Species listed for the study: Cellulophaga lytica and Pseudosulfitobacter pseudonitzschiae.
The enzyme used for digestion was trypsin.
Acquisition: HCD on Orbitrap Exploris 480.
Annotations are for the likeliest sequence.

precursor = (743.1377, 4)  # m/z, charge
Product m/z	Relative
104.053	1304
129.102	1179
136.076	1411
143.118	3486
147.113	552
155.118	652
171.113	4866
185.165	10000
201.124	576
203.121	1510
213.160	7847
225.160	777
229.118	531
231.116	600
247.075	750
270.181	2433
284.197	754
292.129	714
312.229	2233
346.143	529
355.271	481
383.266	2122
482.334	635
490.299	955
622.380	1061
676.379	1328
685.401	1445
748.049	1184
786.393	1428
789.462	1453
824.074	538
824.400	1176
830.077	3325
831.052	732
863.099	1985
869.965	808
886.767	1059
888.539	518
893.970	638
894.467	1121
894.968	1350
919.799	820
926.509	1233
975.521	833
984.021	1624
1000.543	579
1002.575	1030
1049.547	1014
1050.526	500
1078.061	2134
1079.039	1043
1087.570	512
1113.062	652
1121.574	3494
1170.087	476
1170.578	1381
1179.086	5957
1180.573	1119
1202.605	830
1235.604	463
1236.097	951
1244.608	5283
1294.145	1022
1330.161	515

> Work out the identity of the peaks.
147.113 is y1, 490.299 is y4, 676.379 is y5, 789.462 is y6, 888.539 is y7, 1002.575 is y8, 622.380 is y10 2+, 869.965 is y14 2+, 926.509 is y15 2+, 984.021 is y16 2+, 1049.547 is y17 2+, 1078.061 is y18 2+, 1121.574 is y19 2+, 748.049 is y19 3+, 1179.086 is y20 2+, 786.393 is y20 3+, 1244.608 is y21 2+, 830.077 is y21 3+, 1294.145 is y22 2+, 863.099 is y22 3+, 886.767 is y23 3+, 919.799 is y24 3+, 213.160 is b2, 312.229 is b3, 383.266 is b4, 482.334 is b5, 129.102 is y1-H2O, 975.521 is y16-NH3 2+, 1113.062 is y19-NH3 2+, 1170.087 is y20-H2O 2+, 1170.578 is y20-NH3 2+, 1235.604 is y21-H2O 2+, 1236.097 is y21-NH3 2+, 185.165 is a2, 355.271 is a4, 143.118 is int. VA-CO, 171.113 is int. VA, 201.124 is int. DL-CO, 203.121 is int. VM-CO, 229.118 is int. DL, 231.116 is int. VM, 247.075 is int. MD, 270.181 is int. VAV, 284.197 is int. IVA, 346.143 is int. VMD, 104.053 is immonium M

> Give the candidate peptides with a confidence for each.
VIVAVMDSGMDLNHEDLKNVLWTNKK (99%)

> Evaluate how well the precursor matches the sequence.
The calculated m/z comes out at 743.1360, for an error of +2.2 ppm.

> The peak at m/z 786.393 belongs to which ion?
It is y20 3+ at m/z 786.393: the last 20 residues (DSGMDLNHEDLKNVLWTNKK), charge 3+.

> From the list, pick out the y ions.
y1, y4, y5, y6, y7, y8, y10, y14, y15, y16, y17, y18, y19, y20, y21, y22, y23 and y24.

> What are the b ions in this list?
b2, b3, b4 and b5.